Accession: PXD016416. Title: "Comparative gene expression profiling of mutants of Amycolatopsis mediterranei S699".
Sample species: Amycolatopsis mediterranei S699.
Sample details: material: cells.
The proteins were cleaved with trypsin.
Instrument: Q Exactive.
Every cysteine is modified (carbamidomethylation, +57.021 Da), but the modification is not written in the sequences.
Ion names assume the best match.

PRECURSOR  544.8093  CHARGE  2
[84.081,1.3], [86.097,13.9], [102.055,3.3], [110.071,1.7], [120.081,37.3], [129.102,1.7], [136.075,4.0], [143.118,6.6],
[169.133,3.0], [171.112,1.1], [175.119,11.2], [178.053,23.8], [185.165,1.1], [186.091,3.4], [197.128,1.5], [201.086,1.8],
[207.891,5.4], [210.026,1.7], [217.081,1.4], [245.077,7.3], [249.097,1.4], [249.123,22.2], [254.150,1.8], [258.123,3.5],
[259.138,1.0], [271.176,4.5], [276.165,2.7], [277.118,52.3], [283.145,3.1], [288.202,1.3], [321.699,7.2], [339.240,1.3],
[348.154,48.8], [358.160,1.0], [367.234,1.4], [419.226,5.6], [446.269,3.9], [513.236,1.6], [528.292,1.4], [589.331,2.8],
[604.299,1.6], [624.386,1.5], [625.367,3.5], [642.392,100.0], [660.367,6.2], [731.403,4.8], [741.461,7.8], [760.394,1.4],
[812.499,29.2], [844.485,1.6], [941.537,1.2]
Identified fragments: 175.119 -> y1, 276.165 -> y2, 446.269 -> y4, 642.392 -> y6, 321.699 -> y6++, 741.461 -> y7, 812.499 -> y8, 941.537 -> y9, 277.118 -> b2, 348.154 -> b3, 259.138 -> y2-NH3, 624.386 -> y6-H2O, 625.367 -> y6-NH3, 249.123 -> a2, 143.118 -> internal-AV-CO, 169.133 -> internal-VP-CO, 171.112 -> internal-AV, 197.128 -> internal-VP, 201.086 -> internal-EA, 254.150 -> internal-PVG, 367.234 -> internal-AVPV, 86.097 -> Imm-L/I, 102.055 -> Imm-E, 120.081 -> Imm-F
Peptide: FEAVPVGITR
Estimated confidence: 0.99
Not ruled out: n/a
Modifications: none
Molecular formula: C50H81N13O14
Mass error: +1.3 ppm
Intensity explained: 79%
Bond coverage: 7 of 9
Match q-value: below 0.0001
Observed mass: 1087.604 Da
Order taken from the database: P5-V6, G7-I8
Another precursor seems to contribute: DELAAALTER, 2+, precursor 544.78. Ions: 245.077 -> b2, 358.160 -> b3, 589.331 -> y5, 660.367 -> y6, 731.403 -> y7, 844.485 -> y8